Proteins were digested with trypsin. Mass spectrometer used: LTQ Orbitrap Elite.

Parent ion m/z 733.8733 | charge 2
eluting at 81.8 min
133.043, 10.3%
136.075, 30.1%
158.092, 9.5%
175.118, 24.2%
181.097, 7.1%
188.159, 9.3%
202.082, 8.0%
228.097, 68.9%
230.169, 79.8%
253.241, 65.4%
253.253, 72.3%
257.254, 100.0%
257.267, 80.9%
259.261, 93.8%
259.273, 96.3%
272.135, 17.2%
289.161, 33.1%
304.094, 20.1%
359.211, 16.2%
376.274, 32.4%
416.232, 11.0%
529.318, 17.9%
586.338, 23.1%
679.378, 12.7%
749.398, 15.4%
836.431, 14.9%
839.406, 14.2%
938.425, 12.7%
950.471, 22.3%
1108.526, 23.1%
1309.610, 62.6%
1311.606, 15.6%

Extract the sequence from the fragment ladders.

From precursor m/z 733.8733 and charge 2+, the neutral mass comes to 1465.732 Da.

y ladder, read from the C-terminal end, beginning with water plus a proton (19.018):
y1 175.118: +156.100 = R
y2 289.161: +114.043 = N
y? 938.425: +649.264 = an unread stretch
y? 1108.526: +170.101 = a gap that may be A + V, or G + L/I (this step gives no order)
End of the y ladder to MH+: 358.21 = E with the terminal +229.16

b series, N-terminal residue first, counted from a proton (1.007):
b1 359.211: +358.204 = E with the terminal +229.16
b2 416.232: +57.021 = G
b3 529.318: +113.086 = L/I
b4 586.338: +57.020 = G
b5 749.398: +163.060 = Y
b6 836.431: +87.033 = S
b7 950.471: +114.040 = N

From b 950.471, y 289.161 and the neutral mass: 228.11 = a gap that may be D + L/I, or E + V (this step gives no order)

Partial sequence: (tmt)-EGLGYSN[gap 228.11]NR. Leu and Ile weigh the same, so both are written L.

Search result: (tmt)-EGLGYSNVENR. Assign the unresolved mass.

228.11 = VE (calculated 228.111)
The whole peptide comes to 1465.736 Da, against 1465.732 measured.

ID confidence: secure
Interpreted peaks:
y1 175.118
y2 289.161
y8 938.425
y10 1108.526
b1 359.211
b2 416.232
b3 529.318
b4 586.338
b5 749.398
b6 836.431
b7 950.471
y1-NH3 158.092
y2-NH3 272.135
Y immonium 136.075
tag ion 230.169